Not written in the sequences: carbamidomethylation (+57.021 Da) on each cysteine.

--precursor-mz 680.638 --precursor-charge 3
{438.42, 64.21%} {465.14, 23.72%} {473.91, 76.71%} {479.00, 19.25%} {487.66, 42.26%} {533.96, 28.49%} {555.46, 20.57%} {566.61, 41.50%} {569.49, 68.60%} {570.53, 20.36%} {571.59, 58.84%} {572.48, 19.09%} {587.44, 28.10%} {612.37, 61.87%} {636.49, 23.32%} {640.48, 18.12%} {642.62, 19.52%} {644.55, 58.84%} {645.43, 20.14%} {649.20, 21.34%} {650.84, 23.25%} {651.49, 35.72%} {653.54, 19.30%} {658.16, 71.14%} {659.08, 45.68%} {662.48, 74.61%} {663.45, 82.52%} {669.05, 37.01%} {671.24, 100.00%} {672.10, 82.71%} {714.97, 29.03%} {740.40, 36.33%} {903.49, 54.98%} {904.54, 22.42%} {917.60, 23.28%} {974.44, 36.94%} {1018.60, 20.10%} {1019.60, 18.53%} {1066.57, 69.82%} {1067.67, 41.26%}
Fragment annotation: 555.46 is y5, 612.37 is y6 +G, 740.40 is y7 +Q, 903.49 is y8 +Y, 1066.57 is y9 +Y, 533.96 is y9^2+, 669.05 is y12^2+ +NGV, 438.42 is b8^2+, 974.44 is b9 +V, 487.66 is b9^2+, 569.49 is b10^2+ +Y, 650.84 is b11^2+ +Y, 714.97 is b12^2+ +Q, 917.60 is y17-18^2+, 479.00 is b9-18^2+, 904.54 is y8 isotope, 1067.67 is y9 isotope
Proposed peptide: (fo)-CHAGHLNGVYYQGGTYSK
How sure: 25%
Neutral mass: 2038.892 Da

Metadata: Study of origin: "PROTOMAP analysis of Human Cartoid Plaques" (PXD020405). Source species: Homo sapiens. Recorded for this sample: material: carotid atherosclerotic plaque tissue; clinical group: carotid atherosclerosis; method: SDS-PAGE in-gel tryptic digest, label-free LC-MS/MS; fraction: gel band 2. The peptides come from proteins digested with trypsin. The fragmentation method was CID. Fragments were measured at unit resolution, so match them within 0.5 m/z.